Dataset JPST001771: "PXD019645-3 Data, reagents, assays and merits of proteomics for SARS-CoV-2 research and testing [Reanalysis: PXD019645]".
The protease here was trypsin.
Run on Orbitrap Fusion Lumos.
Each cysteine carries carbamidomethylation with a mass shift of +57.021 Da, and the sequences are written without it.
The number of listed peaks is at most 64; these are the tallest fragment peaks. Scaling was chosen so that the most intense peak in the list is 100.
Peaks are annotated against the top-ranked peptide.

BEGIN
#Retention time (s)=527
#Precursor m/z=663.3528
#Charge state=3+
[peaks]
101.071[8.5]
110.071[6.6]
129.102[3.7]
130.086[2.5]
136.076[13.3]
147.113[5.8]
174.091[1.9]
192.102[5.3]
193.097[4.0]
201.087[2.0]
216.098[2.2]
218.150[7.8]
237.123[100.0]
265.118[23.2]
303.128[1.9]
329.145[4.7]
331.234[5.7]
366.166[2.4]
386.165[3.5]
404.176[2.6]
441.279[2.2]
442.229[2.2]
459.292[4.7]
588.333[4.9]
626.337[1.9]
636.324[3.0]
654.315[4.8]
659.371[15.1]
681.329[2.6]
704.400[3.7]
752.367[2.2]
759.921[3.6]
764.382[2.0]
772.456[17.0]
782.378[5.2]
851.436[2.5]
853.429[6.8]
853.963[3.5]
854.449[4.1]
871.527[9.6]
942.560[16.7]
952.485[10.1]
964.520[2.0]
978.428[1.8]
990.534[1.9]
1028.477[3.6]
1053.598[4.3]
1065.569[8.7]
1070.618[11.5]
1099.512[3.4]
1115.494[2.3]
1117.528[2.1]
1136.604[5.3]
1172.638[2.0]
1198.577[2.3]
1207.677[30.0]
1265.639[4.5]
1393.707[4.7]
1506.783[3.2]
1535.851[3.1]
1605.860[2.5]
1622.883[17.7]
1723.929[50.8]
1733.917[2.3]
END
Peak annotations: 147.113 (y1 +K) | 218.150 (y2 +A) | 331.234 (y3 +L) | 459.292 (y4 +Q) | 588.333 (y5 +E) | 659.371 (y6 +A) | 772.456 (y7 +I) | 871.527 (y8 +V) | 942.560 (y9 +A) | 1070.618 (y10 +Q) | 1207.677 (y11 +H) | 704.400 (y13++ +SI) | 1535.851 (y14 +Q) | 1622.883 (y15 +S) | 1723.929 (y16 +T) | 265.118 (b2 +TY) | 366.166 (b3 +T) | 1117.528 (b10) | 129.102 (y1-H2O) | 130.086 (y1-NH3) | 441.279 (y4-H2O) | 1053.598 (y10-NH3) | 759.921 (y14-NH3++) | 1605.860 (y15-NH3) | 853.963 (y16-NH3++) | 1028.477 (b9-H2O) | 1099.512 (b10-H2O) | 1198.577 (b11-H2O) | 237.123 (a2) | 201.087 (internal-AE) | 216.098 (internal-SQ) | 303.128 (internal-SQS) | 329.145 (internal-AEQ) | 404.176 (internal-TSQS) | 442.229 (internal-IAEQ) | 101.071 (imm(Q)) | 110.071 (imm(H)) | 136.076 (imm(Y))
Candidate: TYTSQSIHQAVIAEQLAK
Match confidence: near certain
Modified residues: none; Precursor error: -0.4 ppm; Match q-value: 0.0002